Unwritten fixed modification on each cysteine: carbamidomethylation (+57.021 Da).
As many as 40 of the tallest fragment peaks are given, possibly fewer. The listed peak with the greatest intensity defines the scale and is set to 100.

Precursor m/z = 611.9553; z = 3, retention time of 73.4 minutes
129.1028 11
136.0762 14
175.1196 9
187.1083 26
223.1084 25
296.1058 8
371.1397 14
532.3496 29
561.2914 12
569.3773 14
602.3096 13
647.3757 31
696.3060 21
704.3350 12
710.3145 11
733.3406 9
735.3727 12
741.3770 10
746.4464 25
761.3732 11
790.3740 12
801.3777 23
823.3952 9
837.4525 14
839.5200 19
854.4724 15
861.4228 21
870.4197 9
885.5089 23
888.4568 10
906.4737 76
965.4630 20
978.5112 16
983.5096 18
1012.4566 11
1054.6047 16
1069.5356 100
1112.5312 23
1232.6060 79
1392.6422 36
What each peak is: 532.3496 y5, 647.3757 y6 +D, 746.4464 y7 +V, 906.4737 y8 +C, 1069.5356 y9 +Y, 1232.6060 y10 +Y, 1392.6422 y11 +C, 129.1028 y1-H2O, 888.4568 y8-H2O, 801.3777 y13-H2O^2, 187.1083 a2, 136.0762 imm. Y
What it could be:
* DVQVCYYCVDGSLKK, 99%
Chemical formula: C79H124N20O26S2
Monoisotopic mass: 1832.8437 Da
Mass error: +0.2 ppm
Neutral mass: 1832.844 Da

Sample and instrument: Species in the dataset: Homo sapiens and Toxoplasma gondii RH. Experimental condition: strain: RH AP2XII-1 mAID / AP2XI-2 mAID; material: infected human foreskin fibroblast cells; genotype: AP2XII-1 and AP2XI-2 conditional double knockdown (auxin-inducible degron); treatment: indole-3-acetic acid (AP2 depletion); time: 48 h; medium: DMEM with 10% fetal bovine serum. Protease: trypsin. The spectra were recorded on Q Exactive HF.